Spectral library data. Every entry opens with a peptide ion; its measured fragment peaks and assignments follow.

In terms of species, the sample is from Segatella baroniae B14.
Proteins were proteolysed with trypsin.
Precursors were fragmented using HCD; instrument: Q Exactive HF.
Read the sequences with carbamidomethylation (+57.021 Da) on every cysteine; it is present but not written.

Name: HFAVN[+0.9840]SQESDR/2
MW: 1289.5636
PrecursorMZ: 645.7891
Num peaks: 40
92.924 2
93.045 3
110.072 100 H immonium
111.823 4
120.081 5 F immonium
138.066 7
158.092 2 y1-NH3
175.119 25 y1
191.118 3 internal-FA-CO
212.118 7
219.113 6 internal-FA
240.113 4
257.140 72 a2
268.107 3
285.134 89 b2
338.161 32 b3-H2O
356.172 20 b3
377.178 7 y3
427.246 6 a4
455.240 12 b4
468.206 2 y8++
506.218 2 y4
570.268 8 b5
634.280 3 y5
636.287 2
636.784 12 precursor-H2O++
721.311 54 y6
818.328 3 y7-H2O
819.315 4 y7-NH3
835.354 3
836.339 46 y7
934.425 3
935.408 28 y8
988.427 3 y9-H2O
1005.462 12
1006.445 91 y9
1116.461 2 b10
1135.500 2 y10-H2O
1152.534 5
1153.514 44 y10
Confidence in the match: very strong, 99%

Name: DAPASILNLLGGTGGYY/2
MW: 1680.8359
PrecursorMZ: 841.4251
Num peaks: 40
119.049 8
120.081 7
136.076 100 Y immonium
159.077 8 a2
165.055 5
169.097 8 internal-AP
182.081 16 y1
193.097 11
228.135 6 internal-LN
238.119 15
256.129 12 a3
278.114 9 internal-GGY
284.125 8 b3
301.224 10
312.130 9
341.219 13 internal-ILN
345.145 20 y2
351.205 8
355.161 7 b4
369.218 6
424.183 14 b5-H2O
465.205 16
475.193 24
493.206 9
523.324 6
537.266 19 b6-H2O
555.284 5 b6
578.294 6
579.308 9
588.278 7
596.336 9
638.266 6
668.360 9 b7
674.278 11 y7
709.416 12
782.406 8 b8
787.363 11 y8
877.475 6 b9-H2O
878.471 9 b9-NH3
895.490 17 b9
Confidence in the match: very strong, 99%

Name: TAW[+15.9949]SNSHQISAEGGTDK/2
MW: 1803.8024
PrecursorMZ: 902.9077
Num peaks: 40
129.102 15 y1-H2O
147.113 18 y1
175.087 100
262.141 26 y2
363.187 14 y3
420.209 17 y4
477.230 66 y5
588.261 12 y6-H2O
606.275 31 y6
677.308 31 y7
715.829 22 y14++
764.342 90 y8
772.340 13 b15++
775.443 18
782.317 15 b7-H2O
799.346 12
800.331 29 b7
807.862 16 y15-H2O++
808.361 20 y15-NH3++
816.868 54 y15++
817.364 63 y15++ 13C
839.429 53
852.387 14 y16++
877.427 59 y9
885.400 33
885.886 16
886.419 21
893.904 41 precursor-H2O++
894.401 76 precursor-NH3++
928.392 48 b8
988.463 27 y10-NH3
1005.483 41 y10
1041.472 43 b9
1128.503 17 b10
1142.545 48 y11
1199.544 12 b11
1229.574 30 y12
1328.590 30 b12
1343.618 21 y13
1430.652 37 y14
Confidence in the match: strong, 90%